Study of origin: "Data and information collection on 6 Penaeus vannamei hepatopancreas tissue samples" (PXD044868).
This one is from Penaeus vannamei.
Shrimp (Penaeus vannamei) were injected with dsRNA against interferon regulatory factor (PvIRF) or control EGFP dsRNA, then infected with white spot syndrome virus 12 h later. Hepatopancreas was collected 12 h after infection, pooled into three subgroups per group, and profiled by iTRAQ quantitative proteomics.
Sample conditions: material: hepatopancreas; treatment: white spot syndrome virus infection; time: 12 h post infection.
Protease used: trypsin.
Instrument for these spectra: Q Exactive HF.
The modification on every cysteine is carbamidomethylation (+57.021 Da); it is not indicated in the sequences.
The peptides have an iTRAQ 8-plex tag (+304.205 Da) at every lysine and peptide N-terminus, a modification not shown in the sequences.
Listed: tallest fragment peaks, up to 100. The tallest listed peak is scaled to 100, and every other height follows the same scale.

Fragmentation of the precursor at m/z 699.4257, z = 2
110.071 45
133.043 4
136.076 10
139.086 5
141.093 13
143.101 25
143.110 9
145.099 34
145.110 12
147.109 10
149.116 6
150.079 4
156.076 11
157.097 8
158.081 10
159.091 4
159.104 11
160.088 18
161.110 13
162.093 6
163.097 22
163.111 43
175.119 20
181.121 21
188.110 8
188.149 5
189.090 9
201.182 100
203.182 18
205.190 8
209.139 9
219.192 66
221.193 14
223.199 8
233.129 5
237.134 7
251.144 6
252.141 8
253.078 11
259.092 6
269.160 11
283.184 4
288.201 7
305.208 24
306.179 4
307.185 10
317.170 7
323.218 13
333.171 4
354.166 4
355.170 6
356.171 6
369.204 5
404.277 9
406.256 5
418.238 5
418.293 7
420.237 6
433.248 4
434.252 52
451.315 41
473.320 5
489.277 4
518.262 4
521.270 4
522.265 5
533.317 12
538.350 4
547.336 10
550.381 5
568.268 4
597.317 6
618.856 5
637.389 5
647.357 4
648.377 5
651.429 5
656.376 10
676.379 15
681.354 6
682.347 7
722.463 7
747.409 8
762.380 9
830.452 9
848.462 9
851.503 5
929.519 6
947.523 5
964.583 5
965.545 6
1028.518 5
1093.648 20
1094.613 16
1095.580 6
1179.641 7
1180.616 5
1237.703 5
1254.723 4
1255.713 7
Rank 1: ELEATVK - 0.99
Formula: C48[13C]14H108N14[15N]2O19; Monoisotopic mass: 1396.8387 Da; Share of listed intensity explained: 19%; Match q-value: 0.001; Protein: Flotillin-1 (C7M84_011035, A0A3R7PLU5); Residues: 304-310; Taxon: Penaeus vannamei; Residues the ladder does not order: none
Marked peaks:
| m/z | ion |
|---|---|
| 451.315 | y1+ |
| 550.381 | y2+ |
| 651.429 | y3+ |
| 722.463 | y4+ |
| 851.503 | y5+ |
| 964.583 | y6+ |
| 434.252 | b1+ |
| 547.336 | b2+ |
| 676.379 | b3+ |
| 747.409 | b4+ |
| 848.462 | b5+ |
| 947.523 | b6+ |
| 830.452 | b5-H2O+ |
| 929.519 | b6-H2O+ |
| 406.256 | a1+ |
| 648.377 | a3+ |
| 305.208 | cleaved tag |